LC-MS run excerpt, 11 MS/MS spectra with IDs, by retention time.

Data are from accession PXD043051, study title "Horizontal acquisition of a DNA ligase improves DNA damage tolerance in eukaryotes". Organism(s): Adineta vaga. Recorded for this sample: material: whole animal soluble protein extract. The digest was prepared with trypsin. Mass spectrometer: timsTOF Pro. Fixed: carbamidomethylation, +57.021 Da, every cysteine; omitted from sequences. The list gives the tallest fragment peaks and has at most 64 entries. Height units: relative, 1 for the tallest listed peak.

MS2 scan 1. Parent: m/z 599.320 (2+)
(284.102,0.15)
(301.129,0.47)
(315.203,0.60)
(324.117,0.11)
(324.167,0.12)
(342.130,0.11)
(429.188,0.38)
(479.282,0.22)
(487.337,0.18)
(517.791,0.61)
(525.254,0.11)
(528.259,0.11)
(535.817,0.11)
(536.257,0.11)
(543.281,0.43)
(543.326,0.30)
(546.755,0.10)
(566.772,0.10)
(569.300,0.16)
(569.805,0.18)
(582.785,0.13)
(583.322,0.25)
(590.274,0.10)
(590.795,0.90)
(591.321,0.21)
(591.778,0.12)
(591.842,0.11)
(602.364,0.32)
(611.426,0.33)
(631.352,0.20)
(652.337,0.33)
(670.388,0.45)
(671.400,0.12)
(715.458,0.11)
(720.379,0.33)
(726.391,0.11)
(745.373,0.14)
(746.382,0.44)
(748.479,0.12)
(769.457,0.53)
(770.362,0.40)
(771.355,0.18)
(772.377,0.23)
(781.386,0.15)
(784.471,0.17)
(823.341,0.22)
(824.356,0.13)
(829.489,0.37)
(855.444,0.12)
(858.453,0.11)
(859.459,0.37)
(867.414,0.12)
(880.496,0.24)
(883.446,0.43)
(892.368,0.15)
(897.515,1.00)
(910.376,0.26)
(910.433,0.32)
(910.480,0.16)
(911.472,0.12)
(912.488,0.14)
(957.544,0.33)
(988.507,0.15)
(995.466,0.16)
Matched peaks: y3 +PAK 315.20; y7 670.39; y8 +V 769.46; y9 +Q 897.52; y10^2+ +H 517.79; b2 +YH 301.13; b3 +Q 429.19; b4 +V 528.26; b7 +NGA 770.36; b8 +L 883.45; y9-NH3 880.50; a8 855.44
Candidates, best first:
- YHQVNGALPAK (99%)
Monoisotopic mass: 1196.6302 Da | Bond coverage: 6 of 10 | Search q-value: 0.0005 | Residues the ladder does not order: N5-A7, P9-K11

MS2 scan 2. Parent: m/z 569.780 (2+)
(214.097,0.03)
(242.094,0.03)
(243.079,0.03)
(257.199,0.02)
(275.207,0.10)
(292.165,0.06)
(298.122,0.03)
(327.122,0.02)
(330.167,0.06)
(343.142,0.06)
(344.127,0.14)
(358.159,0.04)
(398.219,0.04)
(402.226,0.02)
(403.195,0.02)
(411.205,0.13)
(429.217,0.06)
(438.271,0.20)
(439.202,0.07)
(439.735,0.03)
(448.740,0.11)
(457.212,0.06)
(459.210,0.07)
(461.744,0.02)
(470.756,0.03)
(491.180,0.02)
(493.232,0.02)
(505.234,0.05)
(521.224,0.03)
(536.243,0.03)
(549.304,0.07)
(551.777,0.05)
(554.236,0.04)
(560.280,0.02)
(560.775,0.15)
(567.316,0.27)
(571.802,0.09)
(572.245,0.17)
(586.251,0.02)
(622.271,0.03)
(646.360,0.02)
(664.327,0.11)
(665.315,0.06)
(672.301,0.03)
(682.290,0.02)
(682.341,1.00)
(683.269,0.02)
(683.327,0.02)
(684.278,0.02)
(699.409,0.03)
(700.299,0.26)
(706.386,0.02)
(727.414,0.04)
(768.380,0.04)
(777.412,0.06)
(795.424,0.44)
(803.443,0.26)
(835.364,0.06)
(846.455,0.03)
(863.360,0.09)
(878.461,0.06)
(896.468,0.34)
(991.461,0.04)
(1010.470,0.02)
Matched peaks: y2 +KK 275.21; y3 +Y 438.27; y4 +E 567.32; y5 +D 682.34; y6 +L 795.42; y6^2+ 398.22; y7 +T 896.47; y7^2+ 448.74; b2 +(pyro)-QM 243.08; b3 +T 344.13; b4 +L 457.21; b5 +D 572.25; y2-H2O 257.20; y4-H2O 549.30; y5-H2O 664.33; y5-NH3 665.32; y6-H2O 777.41; y7-H2O 878.46; y7-H2O^2+ 439.74; b4-H2O 439.20; b5-H2O 554.24; b6-H2O 683.27; a4 429.22; p-H2O^2+ 560.78; int YK 292.17; int TLD 330.17; int LDE 358.16; int TLDE 459.21; int LDEY 521.22
Candidates, best first:
- (pyro)-QMTLDEYKK (99%)
Monoisotopic mass: 1137.5376 Da | Bond coverage: 6 of 8 | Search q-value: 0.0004 | Residues the ladder does not order: Q1-M2

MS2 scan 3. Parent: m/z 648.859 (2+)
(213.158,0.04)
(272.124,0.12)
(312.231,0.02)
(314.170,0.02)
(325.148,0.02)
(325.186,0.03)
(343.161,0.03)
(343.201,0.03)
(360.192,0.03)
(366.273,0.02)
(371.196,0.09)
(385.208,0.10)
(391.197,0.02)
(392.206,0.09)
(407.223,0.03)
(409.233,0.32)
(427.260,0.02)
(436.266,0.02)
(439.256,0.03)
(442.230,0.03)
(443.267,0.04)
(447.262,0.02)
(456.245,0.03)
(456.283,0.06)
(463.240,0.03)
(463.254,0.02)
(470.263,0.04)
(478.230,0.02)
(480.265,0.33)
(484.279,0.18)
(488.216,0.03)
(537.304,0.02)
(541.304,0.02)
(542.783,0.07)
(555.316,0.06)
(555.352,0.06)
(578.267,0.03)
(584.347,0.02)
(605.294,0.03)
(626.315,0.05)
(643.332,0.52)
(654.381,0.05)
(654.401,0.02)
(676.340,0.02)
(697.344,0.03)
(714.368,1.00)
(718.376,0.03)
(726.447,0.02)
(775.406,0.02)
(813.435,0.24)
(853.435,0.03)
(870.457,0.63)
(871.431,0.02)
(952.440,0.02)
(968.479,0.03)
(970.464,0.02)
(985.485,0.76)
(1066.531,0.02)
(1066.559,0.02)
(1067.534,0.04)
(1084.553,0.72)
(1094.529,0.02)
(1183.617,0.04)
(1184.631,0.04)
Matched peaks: y3 +PHR 409.23; y4 +A 480.27; y5 +Y 643.33; y6 +A 714.37; y7 +V 813.44; y7^2+ 407.22; y8 +G 870.46; y9 +D 985.49; y10 +V 1084.55; y10^2+ 542.78; b2 +VI 213.16; b3 +V 312.23; b4 +D 427.26; b5 +G 484.28; b7 +VA 654.38; y3-NH3 392.21; y4-NH3 463.24; y5-NH3 626.32; y6-NH3 697.34; y8-NH3 853.44; y10-H2O 1066.53; y10-NH3 1067.53; a5 456.28; int VDG 272.12; int DGVA 343.16; int IVDG 385.21; int GVAY 391.20
Candidates, best first:
- VIVDGVAYAPHR (99%)
Monoisotopic mass: 1295.6986 Da | Bond coverage: 8 of 11 | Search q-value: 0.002 | Residues the ladder does not order: V1-I2, P10-R12

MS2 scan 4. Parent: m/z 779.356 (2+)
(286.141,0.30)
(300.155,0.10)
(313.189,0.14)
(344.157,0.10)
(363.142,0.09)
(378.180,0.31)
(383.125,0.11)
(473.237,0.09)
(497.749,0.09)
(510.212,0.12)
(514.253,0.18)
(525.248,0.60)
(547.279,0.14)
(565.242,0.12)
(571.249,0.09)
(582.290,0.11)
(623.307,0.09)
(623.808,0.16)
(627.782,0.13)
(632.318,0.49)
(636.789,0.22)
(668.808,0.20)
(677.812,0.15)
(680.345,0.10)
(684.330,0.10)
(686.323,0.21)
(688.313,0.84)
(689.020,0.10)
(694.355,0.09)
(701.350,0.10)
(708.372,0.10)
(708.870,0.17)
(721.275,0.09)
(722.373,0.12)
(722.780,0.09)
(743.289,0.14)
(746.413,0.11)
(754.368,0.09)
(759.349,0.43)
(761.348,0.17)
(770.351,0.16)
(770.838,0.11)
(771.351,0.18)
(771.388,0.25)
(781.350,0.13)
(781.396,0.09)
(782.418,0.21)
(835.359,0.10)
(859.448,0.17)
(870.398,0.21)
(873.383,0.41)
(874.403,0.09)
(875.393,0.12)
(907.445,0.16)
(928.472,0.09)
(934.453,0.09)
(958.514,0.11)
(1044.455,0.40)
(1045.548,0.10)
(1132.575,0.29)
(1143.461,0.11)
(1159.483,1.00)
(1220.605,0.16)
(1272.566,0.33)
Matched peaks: y3 +CAK 378.18; y4 +F 525.25; y5 +Y 688.31; y6 +A 759.35; y7 +N 873.38; y9 +GN 1044.46; y10 +D 1159.48; y11 +L 1272.57; y11^2+ 636.79; y12^2+ +V 686.32; b3 +GEV 286.14; b5 +LD 514.25; b9 870.40; y11-H2O^2+ 627.78; y12-NH3^2+ 677.81; b8-H2O 781.35; p-H2O^2+ 770.35; p-NH3^2+ 770.84
Candidates, best first:
- GEVLDGNNAYFCAK (99%)
Monoisotopic mass: 1556.6929 Da | Bond coverage: 9 of 13 | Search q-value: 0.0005 | Residues the ladder does not order: G1-E2, G6-N7, C12-K14

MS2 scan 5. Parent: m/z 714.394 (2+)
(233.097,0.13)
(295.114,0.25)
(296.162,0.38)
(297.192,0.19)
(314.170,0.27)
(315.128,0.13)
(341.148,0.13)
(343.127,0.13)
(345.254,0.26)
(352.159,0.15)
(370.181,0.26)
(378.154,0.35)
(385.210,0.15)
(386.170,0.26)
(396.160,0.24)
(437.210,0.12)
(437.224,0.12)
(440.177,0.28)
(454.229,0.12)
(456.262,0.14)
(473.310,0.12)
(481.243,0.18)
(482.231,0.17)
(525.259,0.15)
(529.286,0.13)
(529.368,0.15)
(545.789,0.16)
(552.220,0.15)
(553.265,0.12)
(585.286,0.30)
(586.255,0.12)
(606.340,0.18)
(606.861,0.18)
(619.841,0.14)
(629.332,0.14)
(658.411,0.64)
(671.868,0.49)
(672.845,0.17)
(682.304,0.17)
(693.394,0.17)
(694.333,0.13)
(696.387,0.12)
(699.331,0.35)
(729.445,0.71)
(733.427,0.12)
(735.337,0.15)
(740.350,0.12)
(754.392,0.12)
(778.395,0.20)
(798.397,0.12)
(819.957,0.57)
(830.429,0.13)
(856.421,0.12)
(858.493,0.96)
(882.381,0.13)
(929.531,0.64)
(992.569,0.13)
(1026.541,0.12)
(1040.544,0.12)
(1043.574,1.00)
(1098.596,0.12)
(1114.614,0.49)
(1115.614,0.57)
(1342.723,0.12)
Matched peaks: y3 +VVK 345.25; y5 +LA 529.37; y6 +E 658.41; y7 +A 729.45; y8 +E 858.49; y9 +A 929.53; y10 +N 1043.57; y11 +A 1114.61; b3 +EAL 314.17; b4 +A 385.21; b7 +NAE 699.33; y9-H2O^2+ 456.26; y10-NH3 1026.54; b3-H2O 296.16; b5-H2O 481.24; b5-NH3 482.23; b6-NH3 553.27; b7-NH3 682.30; b9-NH3 882.38; int NAE 315.13; int ANAE 386.17; y11 iso1 1115.61
Candidates, best first:
- EALANAEAELAVVK (99%)
Monoisotopic mass: 1426.7668 Da | Bond coverage: 8 of 13 | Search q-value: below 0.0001 | Residues the ladder does not order: E1-L3, L10-A11, V12-K14

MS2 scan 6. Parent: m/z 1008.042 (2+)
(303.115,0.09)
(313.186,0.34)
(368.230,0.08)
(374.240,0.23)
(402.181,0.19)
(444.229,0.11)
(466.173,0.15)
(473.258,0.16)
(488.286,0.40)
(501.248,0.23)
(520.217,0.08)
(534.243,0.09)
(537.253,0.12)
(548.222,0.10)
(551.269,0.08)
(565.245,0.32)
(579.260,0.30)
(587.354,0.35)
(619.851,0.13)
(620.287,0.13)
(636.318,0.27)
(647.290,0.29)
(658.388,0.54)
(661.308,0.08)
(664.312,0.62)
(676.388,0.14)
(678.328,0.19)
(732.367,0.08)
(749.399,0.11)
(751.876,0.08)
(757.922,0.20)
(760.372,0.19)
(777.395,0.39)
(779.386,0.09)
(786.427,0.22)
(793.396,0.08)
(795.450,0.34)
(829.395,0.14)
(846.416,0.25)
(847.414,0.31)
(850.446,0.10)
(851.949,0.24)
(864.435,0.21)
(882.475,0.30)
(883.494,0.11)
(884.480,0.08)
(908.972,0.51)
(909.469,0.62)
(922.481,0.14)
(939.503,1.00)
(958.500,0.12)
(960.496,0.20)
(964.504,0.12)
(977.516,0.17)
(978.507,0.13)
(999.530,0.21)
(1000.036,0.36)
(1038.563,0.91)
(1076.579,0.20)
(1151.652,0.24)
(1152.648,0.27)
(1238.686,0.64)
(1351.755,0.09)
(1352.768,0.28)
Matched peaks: y4 374.24; y5 +N 488.29; y6 +V 587.35; y7 +A 658.39; y8 +H 795.45; y9 +S 882.48; y10 +G 939.50; y11 +V 1038.56; y12 +I 1151.65; y13 +S 1238.69; y13^2+ 619.85; y14 +L 1351.76; y14^2+ 676.39; y15^2+ +Y 757.92; y16^2+ +G 786.43; y17^2+ +M 851.95; y18^2+ +N 908.97; y19^2+ +V 958.50; b3 +VVN 313.19; b4 +M 444.23; b5 +G 501.25; b6 +Y 664.31; b7 +L 777.40; b8 +S 864.44; b9 +I 977.52; b10 +V 1076.58; y10-NH3 922.48; y15-NH3^2+ 749.40; b6-NH3 647.29; b7-NH3 760.37; b8-H2O 846.42; b8-NH3 847.41; b9-NH3 960.50; a6 636.32; p-NH3^2+ 999.53; int VNMG 402.18; int NMGY 466.17; y18^2+ iso1 909.47; p-NH3^2+ iso1 1000.04; y12 iso1 1152.65
Candidates, best first:
- VVNMGYLSIVGSHAVNGVAK (99%)
Monoisotopic mass: 2014.0670 Da | Bond coverage: 16 of 19 | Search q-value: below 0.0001 | Residues the ladder does not order: G17-K20

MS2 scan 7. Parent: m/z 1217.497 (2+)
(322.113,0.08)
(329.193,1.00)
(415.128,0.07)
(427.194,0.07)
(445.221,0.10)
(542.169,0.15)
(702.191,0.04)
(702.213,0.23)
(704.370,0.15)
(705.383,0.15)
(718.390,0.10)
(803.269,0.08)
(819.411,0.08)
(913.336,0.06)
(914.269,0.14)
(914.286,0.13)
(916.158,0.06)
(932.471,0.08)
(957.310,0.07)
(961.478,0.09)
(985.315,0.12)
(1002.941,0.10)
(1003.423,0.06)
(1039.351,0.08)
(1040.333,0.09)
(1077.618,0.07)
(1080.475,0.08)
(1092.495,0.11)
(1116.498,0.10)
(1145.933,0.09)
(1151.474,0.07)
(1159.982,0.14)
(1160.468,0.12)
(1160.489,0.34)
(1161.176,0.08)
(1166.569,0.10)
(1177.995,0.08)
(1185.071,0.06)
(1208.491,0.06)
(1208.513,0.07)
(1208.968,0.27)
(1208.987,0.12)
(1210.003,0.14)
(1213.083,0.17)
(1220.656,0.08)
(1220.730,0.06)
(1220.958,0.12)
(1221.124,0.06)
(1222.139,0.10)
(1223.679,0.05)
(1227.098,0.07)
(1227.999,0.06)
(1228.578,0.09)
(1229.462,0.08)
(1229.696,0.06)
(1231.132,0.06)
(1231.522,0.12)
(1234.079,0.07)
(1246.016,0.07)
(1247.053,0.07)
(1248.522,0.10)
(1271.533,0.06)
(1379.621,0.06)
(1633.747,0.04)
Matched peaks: y3 +PGR 329.19; y6 +FLD 704.37; y7 +D 819.41; y8 +L 932.47; y20^2+ 1159.98; b4 542.17; b5 +C 702.19; b7 +PD 914.27; b8 +A 985.32; y4-NH3 427.19; y18-NH3^2+ 1002.94; y20-NH3^2+ 1151.47; p-H2O^2+ 1208.49; p-NH3^2+ 1208.99; y20^2+ iso1 1160.49
Candidates, best first:
- DCHECPDAAQCGTLDFLDPGR (90%)
Monoisotopic mass: 2432.9784 Da | Bond coverage: 9 of 20 | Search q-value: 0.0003 | Residues the ladder does not order: C2-E4, P6-D7, A9-T13, F16-D18, P19-R21

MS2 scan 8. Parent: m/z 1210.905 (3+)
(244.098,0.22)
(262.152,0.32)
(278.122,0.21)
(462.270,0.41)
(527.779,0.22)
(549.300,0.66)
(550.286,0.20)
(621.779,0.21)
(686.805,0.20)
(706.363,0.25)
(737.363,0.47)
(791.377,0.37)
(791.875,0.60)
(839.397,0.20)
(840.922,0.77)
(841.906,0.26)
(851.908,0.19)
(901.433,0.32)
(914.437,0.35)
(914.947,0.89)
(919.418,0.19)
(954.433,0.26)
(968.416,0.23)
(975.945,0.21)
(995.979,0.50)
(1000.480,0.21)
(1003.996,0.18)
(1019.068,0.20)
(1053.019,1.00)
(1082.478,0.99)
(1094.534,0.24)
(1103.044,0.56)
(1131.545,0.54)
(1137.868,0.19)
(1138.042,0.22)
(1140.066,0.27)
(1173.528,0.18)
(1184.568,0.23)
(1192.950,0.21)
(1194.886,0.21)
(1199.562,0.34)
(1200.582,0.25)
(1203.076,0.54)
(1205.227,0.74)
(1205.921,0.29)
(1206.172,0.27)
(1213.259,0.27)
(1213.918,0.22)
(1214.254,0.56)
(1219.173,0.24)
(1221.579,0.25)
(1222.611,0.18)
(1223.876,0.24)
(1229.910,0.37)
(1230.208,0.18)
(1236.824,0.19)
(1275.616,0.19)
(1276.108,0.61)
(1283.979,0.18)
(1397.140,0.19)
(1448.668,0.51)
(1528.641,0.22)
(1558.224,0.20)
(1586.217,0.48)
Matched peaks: y2 +SR 262.15; y7 737.36; y10 +EDT 1082.48; y17^2+ 975.95; b11^2+ 621.78; b15^2+ 840.92; b16^2+ +F 914.44; b17^2+ +Y 995.98; b19^2+ +LT 1103.04; b24^2+ 1397.14; b19-NH3^2+ 1094.53; b20-NH3^2+ 1138.04; p-NH3^3+ 1205.23
Candidates, best first:
- VGVHNGQCYVQDPLIFYLTSEQEDTGM(ox)SALSR (90%)
Monoisotopic mass: 3629.6766 Da | Bond coverage: 9 of 31 | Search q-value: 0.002 | Residues the ladder does not order: V1-Q11, D12-I15, L18-T19, S20-Q22, E23-D24, G26-L30, S31-R32

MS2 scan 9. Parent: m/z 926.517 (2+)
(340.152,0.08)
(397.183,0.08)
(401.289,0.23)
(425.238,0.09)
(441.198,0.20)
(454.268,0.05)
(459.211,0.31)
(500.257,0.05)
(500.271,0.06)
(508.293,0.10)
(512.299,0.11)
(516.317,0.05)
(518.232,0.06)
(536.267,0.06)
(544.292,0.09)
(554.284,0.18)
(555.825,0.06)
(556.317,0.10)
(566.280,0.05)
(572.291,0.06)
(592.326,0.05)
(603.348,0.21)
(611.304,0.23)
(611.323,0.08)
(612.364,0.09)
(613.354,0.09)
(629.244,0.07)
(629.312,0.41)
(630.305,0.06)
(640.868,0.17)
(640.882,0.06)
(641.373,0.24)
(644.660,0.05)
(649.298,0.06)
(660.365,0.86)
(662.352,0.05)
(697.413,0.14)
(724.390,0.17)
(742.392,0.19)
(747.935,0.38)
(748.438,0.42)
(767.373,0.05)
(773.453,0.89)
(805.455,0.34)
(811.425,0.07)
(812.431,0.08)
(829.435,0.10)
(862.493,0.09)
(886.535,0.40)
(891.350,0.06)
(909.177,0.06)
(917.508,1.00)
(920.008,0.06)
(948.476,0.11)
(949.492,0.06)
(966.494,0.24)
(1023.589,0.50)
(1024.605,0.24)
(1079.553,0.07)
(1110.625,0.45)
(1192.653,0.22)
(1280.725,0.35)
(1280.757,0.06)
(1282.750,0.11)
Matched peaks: y3 +LLR 401.29; y4 +D 516.32; y5 +S 603.35; y6 +G 660.37; y7 +I 773.45; y8 +L 886.54; y9 +H 1023.59; y9^2+ 512.30; y10 +S 1110.63; y10^2+ 555.83; y11^2+ +L 612.36; y12 +G 1280.73; y12^2+ 640.87; y13^2+ +L 697.41; y14^2+ +T 747.94; y15^2+ +D 805.46; b4 459.21; b5 +L 572.29; b6 +G 629.31; b7 +L 742.39; b8 +S 829.44; b9 +H 966.49; b10 +L 1079.55; b11 +I 1192.65; b3-H2O 340.15; b4-H2O 441.20; b5-H2O 554.28; b6-H2O 611.30; b7-H2O 724.39; b8-H2O 811.43; b9-H2O 948.48; p-H2O^2+ 917.51; y12^2+ iso1 641.37; y14^2+ iso1 748.44
Candidates, best first:
- ELDTLGLSHLIGSDLLR (99%)
Monoisotopic mass: 1851.0102 Da | Bond coverage: 13 of 16 | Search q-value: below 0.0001 | Residues the ladder does not order: E1-L2, L15-R17

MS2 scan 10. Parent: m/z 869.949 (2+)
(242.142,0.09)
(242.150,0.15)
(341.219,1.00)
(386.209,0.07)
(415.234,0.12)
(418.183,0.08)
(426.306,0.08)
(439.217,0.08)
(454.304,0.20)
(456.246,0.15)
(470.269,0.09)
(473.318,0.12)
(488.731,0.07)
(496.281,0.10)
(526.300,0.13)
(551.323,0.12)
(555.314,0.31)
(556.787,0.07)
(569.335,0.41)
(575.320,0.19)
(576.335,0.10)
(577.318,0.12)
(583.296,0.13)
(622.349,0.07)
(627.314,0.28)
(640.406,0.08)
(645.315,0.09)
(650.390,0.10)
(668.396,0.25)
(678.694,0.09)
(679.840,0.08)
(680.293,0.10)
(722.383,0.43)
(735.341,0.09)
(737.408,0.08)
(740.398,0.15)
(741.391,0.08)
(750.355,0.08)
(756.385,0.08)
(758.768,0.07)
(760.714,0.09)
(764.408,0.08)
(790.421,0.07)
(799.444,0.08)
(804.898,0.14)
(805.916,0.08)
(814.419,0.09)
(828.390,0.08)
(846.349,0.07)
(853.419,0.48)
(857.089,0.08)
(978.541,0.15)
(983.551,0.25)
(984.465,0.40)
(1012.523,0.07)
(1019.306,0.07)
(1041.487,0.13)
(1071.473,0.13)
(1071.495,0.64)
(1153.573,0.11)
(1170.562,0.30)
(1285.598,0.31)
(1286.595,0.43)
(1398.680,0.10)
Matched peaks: y5 575.32; y6 +F 722.38; y7 +M 853.42; y8 +M 984.47; y9 +S 1071.50; y10 +V 1170.56; y11 +D 1285.60; y12 +I 1398.68; b2 +IQ 242.15; b3 +V 341.22; b4 +I 454.30; b5 +D 569.34; b6 +V 668.40; y4-H2O 470.27; y14-NH3^2+ 804.90; b5-H2O 551.32; b6-H2O 650.39; a4 426.31; a6 640.41; int QVID 456.25; y11 iso1 1286.60
Candidates, best first:
- IQVIDVSMMFSEAIR (99%)
Monoisotopic mass: 1737.8794 Da | Bond coverage: 9 of 14 | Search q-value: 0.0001 | Residues the ladder does not order: I1-Q2, S11-R15

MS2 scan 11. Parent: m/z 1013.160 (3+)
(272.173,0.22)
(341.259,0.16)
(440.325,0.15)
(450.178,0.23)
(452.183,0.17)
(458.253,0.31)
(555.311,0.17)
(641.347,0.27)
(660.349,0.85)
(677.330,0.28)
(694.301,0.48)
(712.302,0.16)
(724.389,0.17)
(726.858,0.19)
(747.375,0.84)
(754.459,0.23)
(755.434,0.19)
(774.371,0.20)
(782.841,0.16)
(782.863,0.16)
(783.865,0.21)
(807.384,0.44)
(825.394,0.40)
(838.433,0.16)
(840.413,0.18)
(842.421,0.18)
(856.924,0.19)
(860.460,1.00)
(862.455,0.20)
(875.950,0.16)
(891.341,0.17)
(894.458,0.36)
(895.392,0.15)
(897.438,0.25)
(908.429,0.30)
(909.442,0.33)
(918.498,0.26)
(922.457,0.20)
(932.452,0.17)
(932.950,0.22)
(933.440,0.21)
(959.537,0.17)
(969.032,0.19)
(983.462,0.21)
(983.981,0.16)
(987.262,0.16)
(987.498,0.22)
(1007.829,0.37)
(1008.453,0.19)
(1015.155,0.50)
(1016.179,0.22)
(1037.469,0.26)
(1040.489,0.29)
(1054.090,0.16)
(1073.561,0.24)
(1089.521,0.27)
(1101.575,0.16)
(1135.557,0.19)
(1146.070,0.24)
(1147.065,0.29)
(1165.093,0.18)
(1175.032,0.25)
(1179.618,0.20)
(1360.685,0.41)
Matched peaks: y2 +PR 272.17; y3 +W 458.25; y5 +TT 660.35; y6 +S 747.38; y7 +I 860.46; y8 +V 959.54; y9 +N 1073.56; y12 +DAT 1360.69; b3 +KLV 341.26; b4 +V 440.33; b8 754.46; b14^2+ 782.86; b17^2+ +IDA 932.45; b20^2+ +TNV 1089.52; b21^2+ +I 1146.07; b9-NH3 897.44; b17^2+ iso1 932.95
Candidates, best first:
- KLVVGGEACMWGEFIDATNVISTTWPR (90%)
Monoisotopic mass: 3036.4837 Da | Bond coverage: 13 of 26 | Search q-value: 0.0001 | Residues the ladder does not order: K1-V3, G5-A8, C9-F14, D16-A17, P26-R27